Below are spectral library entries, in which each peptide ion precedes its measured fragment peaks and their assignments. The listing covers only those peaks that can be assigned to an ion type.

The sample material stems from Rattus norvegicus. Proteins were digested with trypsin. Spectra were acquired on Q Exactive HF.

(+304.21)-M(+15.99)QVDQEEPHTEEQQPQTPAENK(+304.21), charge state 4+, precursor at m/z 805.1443
141.102 8 internal PA-CO
169.097 9 internal PA
226.118 19 internal QP
298.140 5 internal PAE
305.214 5 tag ion
309.155 4 internal PQT-H2O
327.166 16 internal PQT
451.320 12 y1
452.249 5 b1
565.363 25 y2
580.308 9 b2
651.382 4 a3
676.394 4 y3-H2O
679.377 9 b3
694.405 23 y3
722.310 6 internal PHTEEQ
730.405 6 b4-CH4SO
765.443 19 y4
794.403 12 b4
845.468 7 y5-NH3
862.495 100 y5
922.462 4 b5
945.532 4 y6-H2O
963.542 18 y6
987.507 4 b6-CH4SO
1051.504 8 b6
1116.549 13 b7-CH4SO
1170.640 6 y8-H2O
1180.547 22 b7
1188.654 7 y8
1350.662 4 b9-CH4SO
1414.659 10 b9
1451.710 4 b10-CH4SO
1515.706 9 b10
1580.751 5 b11-CH4SO
1626.738 6 b11-H2O
1644.749 13 b11
1709.793 10 b12-CH4SO
1745.796 3 a12
1755.778 4 b12-H2O
1773.791 27 b12
1837.853 17 b13-CH4SO
1873.855 7 a13
1883.839 8 b13-H2O
1901.850 42 b13
1965.910 28 b14-CH4SO
2001.913 11 a14
2011.890 14 b14-H2O
2029.908 62 b14
2191.021 3 b16-CH4SO
2255.023 6 b16
2338.054 3 b17-H2O
P(correct): 0.99

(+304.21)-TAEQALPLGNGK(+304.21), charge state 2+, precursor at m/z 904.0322
305.215 85 tag ion
406.262 59 b1
451.320 97 y1
477.299 37 b2
508.341 55 y2
606.341 70 b3
622.383 29 y3
679.406 34 y4
706.403 16 a4
734.399 43 b4
805.437 77 b5
889.543 100 y6
918.522 66 b6
P(correct): 0.99

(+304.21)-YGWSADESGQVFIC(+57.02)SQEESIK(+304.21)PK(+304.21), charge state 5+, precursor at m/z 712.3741
120.081 47 imm F
136.076 10 imm Y
159.092 38 imm W
186.087 15 internal GQ
245.077 17 internal DE
273.119 17 internal SGQ
274.104 11 internal SAD
305.215 49 tag ion
440.283 18 a1
451.320 97 y1
468.278 21 b1
525.300 34 b2
548.373 100 y2
683.385 29 a3
730.480 19 internal SIK(+304.21)P
780.399 27 b4-H2O
798.411 38 b4
818.475 17 y9-H2O++
869.448 24 b5
980.676 27 y3
984.475 37 b6
1093.755 12 y4
1113.519 23 b7
1180.793 28 y5
1309.836 21 y6
1438.878 19 y7
1484.701 9 b11
1653.970 14 y9
1813.997 17 y10
P(correct): 0.99

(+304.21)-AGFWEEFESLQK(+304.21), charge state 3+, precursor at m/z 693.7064
120.081 91 imm F
159.092 25 imm W
173.128 9 internal SL-CO
201.123 4 internal SL
241.082 5 internal EE-H2O
249.123 7 internal EF-CO
259.093 11 internal EE
259.108 4 internal EF-H2O
277.119 11 internal EF
305.215 15 tag ion
316.129 6 internal WE
348.257 23 a1
376.252 12 b1
433.273 8 b2
445.172 4 internal WEE
451.320 76 y1
552.346 8 a3
561.369 12 y2-H2O
562.351 31 y2-NH3
579.379 60 y2
580.342 67 b3
738.427 13 a4
766.420 73 b4
779.495 25 y4
867.469 4 a5
895.463 69 b5
908.537 9 y5
996.511 8 a6
1024.506 100 b6
1171.575 8 b7
1300.617 6 b8
1369.641 13 b9-H2O
P(correct): 0.99

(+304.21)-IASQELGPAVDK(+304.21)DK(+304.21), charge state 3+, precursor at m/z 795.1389
305.214 57 tag ion
390.304 21 a1
418.299 53 b1
451.320 100 y1
489.336 28 b2
566.347 15 y2
576.368 18 b3
704.427 27 b4
833.469 67 b5
946.553 49 b6
998.649 50 y3
1003.575 47 b7
1212.747 19 y5
1380.835 59 y7
1385.760 23 b11
1437.857 85 y8
1550.943 33 y9
1895.073 16 y12
1966.111 39 y13
P(correct): 0.99